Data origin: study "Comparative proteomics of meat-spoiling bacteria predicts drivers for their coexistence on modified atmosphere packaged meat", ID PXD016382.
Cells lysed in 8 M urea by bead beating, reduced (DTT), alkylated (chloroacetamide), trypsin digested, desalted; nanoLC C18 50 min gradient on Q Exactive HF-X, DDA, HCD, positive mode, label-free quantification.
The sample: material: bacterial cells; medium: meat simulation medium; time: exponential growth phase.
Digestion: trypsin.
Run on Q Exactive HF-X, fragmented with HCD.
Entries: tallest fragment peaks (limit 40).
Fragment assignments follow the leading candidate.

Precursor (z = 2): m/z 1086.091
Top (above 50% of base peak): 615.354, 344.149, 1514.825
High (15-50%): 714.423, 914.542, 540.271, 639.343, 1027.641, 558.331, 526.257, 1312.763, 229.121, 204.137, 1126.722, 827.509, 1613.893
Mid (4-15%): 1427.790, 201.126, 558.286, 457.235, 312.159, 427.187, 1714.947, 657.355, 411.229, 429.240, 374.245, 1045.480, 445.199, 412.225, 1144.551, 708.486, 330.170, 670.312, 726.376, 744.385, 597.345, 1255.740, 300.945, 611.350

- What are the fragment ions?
  204.137: y2
374.245: y4
558.331: y6
615.354: y7
714.423: y8
827.509: y9
914.542: y10
1255.740: y13
1312.763: y14
1427.790: y15
1514.825: y16
1613.893: y17
1714.947: y18
229.121: b2
344.149: b3
457.235: b4
558.286: b5
657.355: b6
744.385: b7
1045.480: b10
1144.551: b11
597.345: y7-H2O
540.271: b5-H2O
639.343: b6-H2O
726.376: b7-H2O
201.126: a2
429.240: a4
312.159: internal DLT-H2O
330.170: internal DLT
412.225: internal PSGIG

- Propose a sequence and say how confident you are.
  1. DLDLTVSDGEVLSIVGPSGIGK [0.99]

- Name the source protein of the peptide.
  Amino acid ABC transporter ATP-binding protein (KII88_03190, A0AB35FYW8, Leuconostoc gelidum), residues 19 to 40 (not unique: other genes encoding it, 2).

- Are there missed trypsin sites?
  No missed sites.